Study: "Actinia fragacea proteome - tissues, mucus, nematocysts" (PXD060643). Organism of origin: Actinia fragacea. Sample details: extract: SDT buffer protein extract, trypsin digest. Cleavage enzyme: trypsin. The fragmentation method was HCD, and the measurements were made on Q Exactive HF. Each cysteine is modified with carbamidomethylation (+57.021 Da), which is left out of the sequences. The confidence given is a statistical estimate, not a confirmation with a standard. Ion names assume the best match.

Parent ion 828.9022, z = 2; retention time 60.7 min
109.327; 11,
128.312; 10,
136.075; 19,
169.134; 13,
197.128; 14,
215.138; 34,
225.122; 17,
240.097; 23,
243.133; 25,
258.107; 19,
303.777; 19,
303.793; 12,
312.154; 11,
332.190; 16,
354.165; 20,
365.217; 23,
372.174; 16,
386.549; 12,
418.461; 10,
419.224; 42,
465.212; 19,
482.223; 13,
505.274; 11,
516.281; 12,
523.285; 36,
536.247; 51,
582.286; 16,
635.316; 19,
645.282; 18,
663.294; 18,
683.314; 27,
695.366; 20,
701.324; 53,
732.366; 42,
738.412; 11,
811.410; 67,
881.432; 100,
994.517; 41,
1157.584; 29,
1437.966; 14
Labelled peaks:
332.19 → y3 +QGK
419.22 → y4 +S
582.29 → y5 +Y
695.37 → y6 +L
881.43 → y8 +GE
994.52 → y9 +I
1157.58 → y10 +Y
243.13 → b2 +EL
372.17 → b3 +E
663.29 → b5 +QY
225.12 → b2-H2O
354.17 → b3-H2O
482.22 → b4-H2O
645.28 → b5-H2O
215.14 → a2
240.10 → int. EQ-H2O
258.11 → int. EQ
136.08 → imm. Y
Proposed peptides:
1. ELEQYIGELYSQGK - 90%
Mods: none | Chemical formula: C74H113N17O26 | Calculated mass: 1655.8043 Da | Precursor error: -8.7 ppm | Explained intensity: 50% | Bond coverage: 9 of 13 | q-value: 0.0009 | Order taken from the database: E1-L2, G7-E8, Q12-K14